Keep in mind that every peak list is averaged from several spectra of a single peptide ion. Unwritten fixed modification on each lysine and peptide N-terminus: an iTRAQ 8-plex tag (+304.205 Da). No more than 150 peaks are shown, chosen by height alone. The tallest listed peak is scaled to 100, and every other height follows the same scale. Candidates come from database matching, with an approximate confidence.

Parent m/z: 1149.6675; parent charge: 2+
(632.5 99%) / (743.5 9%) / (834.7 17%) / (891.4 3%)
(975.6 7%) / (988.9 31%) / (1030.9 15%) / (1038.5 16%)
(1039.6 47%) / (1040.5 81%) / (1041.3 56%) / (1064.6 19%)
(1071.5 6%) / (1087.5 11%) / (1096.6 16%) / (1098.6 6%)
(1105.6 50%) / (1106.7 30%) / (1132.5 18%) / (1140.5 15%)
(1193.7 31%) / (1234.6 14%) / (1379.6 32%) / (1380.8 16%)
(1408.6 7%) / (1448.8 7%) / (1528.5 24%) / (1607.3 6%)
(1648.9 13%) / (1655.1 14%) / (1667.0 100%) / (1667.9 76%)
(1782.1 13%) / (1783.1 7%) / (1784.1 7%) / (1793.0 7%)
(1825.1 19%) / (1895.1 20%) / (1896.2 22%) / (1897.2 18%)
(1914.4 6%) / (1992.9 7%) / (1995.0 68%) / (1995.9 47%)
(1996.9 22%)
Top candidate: VLDKEGTGFVAVADLR
Posterior probability: 0.99
Modifications: only the fixed ones | Molecular formula: C89[13C]14H172N26[15N]2O30 | Residues the ladder does not order: G6-F9, A11-V12, D14-R16
Fragment annotation:
743.5,y7
1105.6,y11
1234.6,y12 +E
1667.0,y13 +K
1782.1,y14 +D
891.4,y14++
1895.1,y15 +L
632.5,b3 +VLD
1064.6,b4 +K
1193.7,b5 +E
1655.1,b10
1825.1,b12 +AV
1896.2,b13 +A
1087.5,y11-H2O
1648.9,y13-H2O
1140.5,precursor-H2O++
1106.7,y11 isotope
1667.9,y13 isotope
1783.1,y14 isotope
1897.2,b13 isotope

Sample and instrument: Sample: Arabidopsis thaliana. Fragmentation by CID. MS2 resolution: low (0.5 m/z tolerance).